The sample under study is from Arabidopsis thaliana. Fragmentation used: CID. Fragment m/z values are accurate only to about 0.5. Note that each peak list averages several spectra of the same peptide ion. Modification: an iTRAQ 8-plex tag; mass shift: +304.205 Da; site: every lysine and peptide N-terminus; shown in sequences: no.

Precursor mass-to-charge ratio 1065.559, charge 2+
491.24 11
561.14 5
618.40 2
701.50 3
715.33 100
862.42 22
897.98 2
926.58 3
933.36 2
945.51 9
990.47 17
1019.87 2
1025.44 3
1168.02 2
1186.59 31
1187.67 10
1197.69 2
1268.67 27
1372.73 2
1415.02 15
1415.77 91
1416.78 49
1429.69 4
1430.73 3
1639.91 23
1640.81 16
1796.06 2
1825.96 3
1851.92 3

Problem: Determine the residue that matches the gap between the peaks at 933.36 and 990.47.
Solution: Peak-to-peak difference 57.11; matches glycine (G), residue mass 57.02.

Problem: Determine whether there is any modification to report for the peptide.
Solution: No reportable modification.

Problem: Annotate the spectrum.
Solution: 491.24 [b1], 561.14 [y5], 618.40 [y6], 701.50 [b3], 715.33 [y7], 862.42 [y8], 926.58 [b5-H2O], 933.36 [y9], 990.47 [y10], 1186.59 [y12], 1187.67 [y12 isotope], 1197.69 [b8], 1268.67 [b9], 1372.73 [y13], 1415.77 [b10], 1416.78 [b10 isotope], 1429.69 [y14], 1430.73 [y14 isotope], 1639.91 [y16], 1640.81 [y16 isotope], 1851.92 [b15]

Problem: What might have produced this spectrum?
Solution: WPLGWPVGAFPGPQGPY (0.99)

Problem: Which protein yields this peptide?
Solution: Glutamine synthetase, chloroplastic/mitochondrial (GLN2, Q43127), residues 199 to 215.

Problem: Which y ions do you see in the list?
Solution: y5, y6, y7, y8, y9, y10, y12, y13, y14 and y16.